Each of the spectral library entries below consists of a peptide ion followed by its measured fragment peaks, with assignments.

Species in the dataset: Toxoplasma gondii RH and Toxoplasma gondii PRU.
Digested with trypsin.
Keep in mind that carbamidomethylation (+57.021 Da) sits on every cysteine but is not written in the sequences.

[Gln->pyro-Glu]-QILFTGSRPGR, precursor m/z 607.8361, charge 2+
120.081	10	Imm-F
129.103	4	?
130.087	1	?
136.076	5	?
143.118	2	?
147.113	2	?
171.113	2	?
175.120	6	y1
197.129	4	a2
201.124	2	?
210.026	4	?
211.010	2	?
215.139	2	?
221.129	3	int FT-CO
233.165	4	int LF-CO
249.124	3	int FT
260.198	3	?
261.159	3	int LF
283.144	3	?
284.197	4	?
312.167	3	y3-NH3
315.177	3	y6^2+
329.193	20	y3
338.208	16	b3
365.702	5	y7^2+
417.690	1	?
421.717	2	?
439.237	13	y8^2+
457.283	4	?
463.219	4	?
473.245	6	?
482.742	3	?
490.750	11	?
492.250	4	?
495.778	20	y9^2+
503.752	3	?
519.254	4	?
520.252	16	?
533.259	10	?
542.265	67	?
555.299	11	y5-NH3
559.287	10	?
567.803	13	?
569.317	14	?
574.294	13	?
576.805	23	?
585.825	12	?
586.325	17	b5
597.306	12	?
598.831	31	precursor-H2O^2+
612.323	60	y6-NH3
619.345	9	?
629.349	15	y6
670.362	19	?
690.336	7	?
705.329	7	?
713.370	100	y7-NH3
730.396	19	y7
756.322	26	?
858.476	19	?
860.439	59	y8-NH3
869.405	15	?
886.477	44	b8
1058.567	59	?
Estimated probability: 0.99

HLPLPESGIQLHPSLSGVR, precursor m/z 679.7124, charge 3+
110.072	3	Imm-H
129.102	1	?
136.076	1	?
157.134	2	?
175.120	4	y1
183.150	3	int LP-CO
210.025	1	?
211.144	2	int LP
223.156	19	a2
227.103	2	int PE
251.151	18	b2
314.135	2	int PES
371.154	1	int PESG
406.144	1	?
418.239	2	y4
456.245	4	?
465.256	2	?
484.241	1	int PESGI
499.278	1	?
545.342	4	?
559.352	3	?
568.251	1	?
577.307	2	?
579.311	4	?
594.280	1	?
612.298	2	int PESGIQ
618.351	3	y6
671.844	2	?
675.876	6	y13^2+
685.326	2	?
697.399	2	y7-H2O
702.358	23	?
706.340	2	?
715.411	100	y7
725.374	9	?
740.340	2	?
745.384	2	b14-NH3^2+
752.401	6	?
771.409	3	?
780.401	21	y15-NH3^2+
788.927	70	y15^2+
832.439	11	?
834.435	8	?
841.391	5	?
845.458	6	y16^2+
852.469	47	y8
862.436	22	?
924.475	10	?
929.508	62	?
948.479	5	?
965.552	30	y9
1027.452	10	?
1043.540	14	?
1076.538	17	?
1093.608	38	y10
1140.521	26	?
1263.693	16	y12
1350.729	27	y13
1576.810	41	?
Estimated probability: 0.99

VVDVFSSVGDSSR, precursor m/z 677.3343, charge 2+
120.081	1	Imm-F
129.103	1	?
136.076	2	?
157.134	1	?
171.150	5	a2
175.120	2	y1
199.145	4	b2
201.124	1	?
210.026	3	?
284.161	1	?
314.171	16	b3
349.184	9	y3
385.245	3	?
461.238	1	int VDVF
504.204	1	y5-NH3
513.317	1	?
515.214	2	?
521.234	10	y5
551.720	1	?
620.302	7	y6
645.356	1	?
707.331	16	y7
721.336	2	?
760.383	4	?
774.342	4	?
794.365	60	y8
824.390	2	?
873.449	4	?
905.394	3	?
911.429	3	?
923.418	6	y9-H2O
941.434	100	y9
1040.504	22	y10
1155.524	84	y11
1171.527	5	?
Estimated probability: 0.99

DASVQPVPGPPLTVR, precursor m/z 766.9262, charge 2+
256.093	4	b3-H2O
274.103	2	b3
341.718	1	?
355.161	4	b4-H2O
418.754	2	y8^2+
571.838	4	y11-H2O^2+
682.424	1	y6
739.443	3	y7
809.365	1	?
819.470	5	y8-NH3
836.500	54	y8
935.561	4	y9
949.472	3	?
1032.621	100	y10
1143.656	12	y11-NH3
1160.670	12	y11
1266.630	4	?
Estimated probability: 0.99